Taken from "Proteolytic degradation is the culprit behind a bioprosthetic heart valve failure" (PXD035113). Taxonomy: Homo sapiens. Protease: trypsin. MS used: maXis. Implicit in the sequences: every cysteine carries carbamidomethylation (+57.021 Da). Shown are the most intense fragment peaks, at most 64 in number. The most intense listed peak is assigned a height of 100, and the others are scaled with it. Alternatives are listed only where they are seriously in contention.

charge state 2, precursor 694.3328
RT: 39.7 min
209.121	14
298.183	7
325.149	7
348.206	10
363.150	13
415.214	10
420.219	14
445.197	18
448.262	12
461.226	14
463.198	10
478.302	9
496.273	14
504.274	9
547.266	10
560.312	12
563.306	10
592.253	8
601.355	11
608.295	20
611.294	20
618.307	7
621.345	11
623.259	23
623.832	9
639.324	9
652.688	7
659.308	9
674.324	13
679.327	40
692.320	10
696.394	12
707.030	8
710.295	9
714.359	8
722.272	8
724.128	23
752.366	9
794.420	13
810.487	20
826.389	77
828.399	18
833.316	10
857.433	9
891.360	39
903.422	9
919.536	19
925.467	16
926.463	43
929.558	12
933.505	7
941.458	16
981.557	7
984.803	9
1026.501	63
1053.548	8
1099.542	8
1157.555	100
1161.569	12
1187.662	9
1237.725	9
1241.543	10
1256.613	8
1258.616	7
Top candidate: MVMTVFACLMGK, probability 0.99
PTMs: only the fixed ones | Elemental formula: C60H102N14O15S4 | Theoretical neutral mass: 1386.6532 Da | Backbone bonds with an ion: 9 of 11 | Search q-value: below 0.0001
Identified fragments: 1157.555 -> y10 | 826.389 -> y7 | 1026.501 -> y9 | 679.327 -> y6 | 608.295 -> y5 | 445.197 -> b4-18 | 925.467 -> y8 | 448.262 -> y4 | 463.198 -> b4 | 1241.543 -> b11 | 1256.613 -> y11